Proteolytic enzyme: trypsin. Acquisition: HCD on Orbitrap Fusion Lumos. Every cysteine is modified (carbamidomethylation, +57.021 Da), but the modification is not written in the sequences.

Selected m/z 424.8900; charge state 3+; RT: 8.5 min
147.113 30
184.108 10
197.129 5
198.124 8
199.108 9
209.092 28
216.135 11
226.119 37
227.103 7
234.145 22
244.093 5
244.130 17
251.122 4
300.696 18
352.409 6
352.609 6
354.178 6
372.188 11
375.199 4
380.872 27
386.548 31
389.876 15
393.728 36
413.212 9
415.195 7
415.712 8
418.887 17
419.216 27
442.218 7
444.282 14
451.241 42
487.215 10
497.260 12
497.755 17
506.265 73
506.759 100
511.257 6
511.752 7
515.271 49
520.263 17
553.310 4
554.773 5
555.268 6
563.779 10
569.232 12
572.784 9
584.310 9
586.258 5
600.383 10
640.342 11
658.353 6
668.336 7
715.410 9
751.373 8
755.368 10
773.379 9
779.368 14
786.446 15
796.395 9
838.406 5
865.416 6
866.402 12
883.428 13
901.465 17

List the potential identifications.
1. DKQDADRPLSK (prob. 0.99)

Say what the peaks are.
147.11 is y1; 234.15 is y2; 444.28 is y4; 600.38 is y5; 300.70 is y5 2+; 715.41 is y6; 786.45 is y7; 393.73 is y7 2+; 451.24 is y8 2+; 515.27 is y9 2+; 386.55 is y10 3+; 244.13 is b2; 372.19 is b3; 487.22 is b4; 415.20 is b7 2+; 520.26 is b9 2+; 563.78 is b10 2+; 506.27 is y9-H2O 2+; 506.76 is y9-NH3 2+; 226.12 is b2-H2O; 227.10 is b2-NH3; 354.18 is b3-H2O; 511.26 is b9-H2O 2+; 511.75 is b9-NH3 2+; 554.77 is b10-H2O 2+; 555.27 is b10-NH3 2+; 216.14 is a2; 418.89 is prec-H2O 3+; 419.22 is prec-NH3 3+; 244.09 is int QD